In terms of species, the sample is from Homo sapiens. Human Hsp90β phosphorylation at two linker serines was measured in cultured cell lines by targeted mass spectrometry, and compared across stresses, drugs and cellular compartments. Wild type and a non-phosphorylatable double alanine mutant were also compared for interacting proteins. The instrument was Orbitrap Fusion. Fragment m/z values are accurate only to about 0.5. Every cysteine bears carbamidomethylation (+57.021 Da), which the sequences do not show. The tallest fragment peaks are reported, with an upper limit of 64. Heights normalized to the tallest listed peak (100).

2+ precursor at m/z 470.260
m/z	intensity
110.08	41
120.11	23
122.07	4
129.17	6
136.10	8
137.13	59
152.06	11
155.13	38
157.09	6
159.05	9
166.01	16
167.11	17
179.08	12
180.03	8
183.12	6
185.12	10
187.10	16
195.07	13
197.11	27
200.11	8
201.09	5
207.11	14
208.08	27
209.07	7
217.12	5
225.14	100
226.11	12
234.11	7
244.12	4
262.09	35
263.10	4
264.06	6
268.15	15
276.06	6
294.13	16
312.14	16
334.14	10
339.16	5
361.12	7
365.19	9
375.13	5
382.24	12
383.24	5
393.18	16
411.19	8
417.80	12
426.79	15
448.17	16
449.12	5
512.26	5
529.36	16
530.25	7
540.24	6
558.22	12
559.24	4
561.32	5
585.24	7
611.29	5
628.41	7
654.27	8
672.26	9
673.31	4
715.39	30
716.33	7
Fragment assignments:
mz,ion
155.13,y1+
268.15,y2+
382.24,y3+
529.36,y4+
628.41,y5+
715.39,y6+
426.79,y7++
225.14,b2+
312.14,b3+
411.19,b4+
558.22,b5+
672.26,b6+
137.13,y1-H2O+
365.19,y3-NH3+
512.26,y4-NH3+
611.29,y5-NH3+
207.11,b2-H2O+
294.13,b3-H2O+
393.18,b4-H2O+
540.24,b5-H2O+
654.27,b6-H2O+
197.11,a2+
110.08,H immonium
120.11,F immonium
559.24,b5+ isotope
673.31,b6+ isotope
716.33,y6+ isotope
Best hit: SHSVFNIK[Label:13C(6)15N(2)] (confident, 99%)
Theoretical neutral mass: 938.5065 Da
Matched intensity: 60%
Backbone bonds with an ion: 7 of 7
Protein: Kinesin-like protein KIF23 (KIF23, Q02241)
Residues: 301-308
Taxon: Homo sapiens
Neutral mass: 938.505 Da